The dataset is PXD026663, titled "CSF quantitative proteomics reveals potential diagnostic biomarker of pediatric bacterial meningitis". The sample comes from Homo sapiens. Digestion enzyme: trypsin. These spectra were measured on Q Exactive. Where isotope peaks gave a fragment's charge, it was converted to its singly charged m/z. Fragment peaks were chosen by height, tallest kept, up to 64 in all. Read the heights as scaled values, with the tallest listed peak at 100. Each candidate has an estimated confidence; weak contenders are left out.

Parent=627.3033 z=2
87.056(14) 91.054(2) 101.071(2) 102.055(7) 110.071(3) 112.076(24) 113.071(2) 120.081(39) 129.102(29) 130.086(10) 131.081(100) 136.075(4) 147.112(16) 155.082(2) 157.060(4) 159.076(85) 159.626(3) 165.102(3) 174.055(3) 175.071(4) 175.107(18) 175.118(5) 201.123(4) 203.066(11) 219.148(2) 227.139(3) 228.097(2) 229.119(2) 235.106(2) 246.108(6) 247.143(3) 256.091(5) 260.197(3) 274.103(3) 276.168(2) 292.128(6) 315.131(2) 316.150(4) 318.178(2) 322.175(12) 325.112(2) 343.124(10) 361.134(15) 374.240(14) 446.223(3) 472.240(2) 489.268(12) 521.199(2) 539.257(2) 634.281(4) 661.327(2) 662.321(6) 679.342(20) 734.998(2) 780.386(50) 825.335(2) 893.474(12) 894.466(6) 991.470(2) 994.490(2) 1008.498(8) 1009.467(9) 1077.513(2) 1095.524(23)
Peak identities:
147.11 → y1 +K
260.20 → y2 +L
374.24 → y3 +N
489.27 → y4 +D
679.34 → y5 +W[+3.9949]
780.39 → y6 +T
893.47 → y7 +L
1008.50 → y8 +D
1095.52 → y9 +S
159.08 → b2 +SA
246.11 → b3 +S
361.13 → b4 +D
129.10 → y1-18
130.09 → y1-17
472.24 → y4-17
661.33 → y5-18
991.47 → y8-17
1077.51 → y9-18
228.10 → b3-18
343.12 → b4-18
131.08 → a2
175.07 → int SD-28
201.12 → int DL-28
203.07 → int SD
229.12 → int DL
256.09 → int ASD-18
274.10 → int ASD
292.13 → int TW[+3.9949]
316.15 → int SDL
521.20 → int TW[+3.9949]DN
87.06 → N immonium
Peptide call: SASDLTW[+3.9949]DNLK
Chance of being right: 90%
Other candidates: -
Elemental formula: C53H84N14O21
Calculated mass: 1252.5935 Da
Precursor error: -1.2 ppm
Intensity explained: 72%
Bond coverage: 9 of 10
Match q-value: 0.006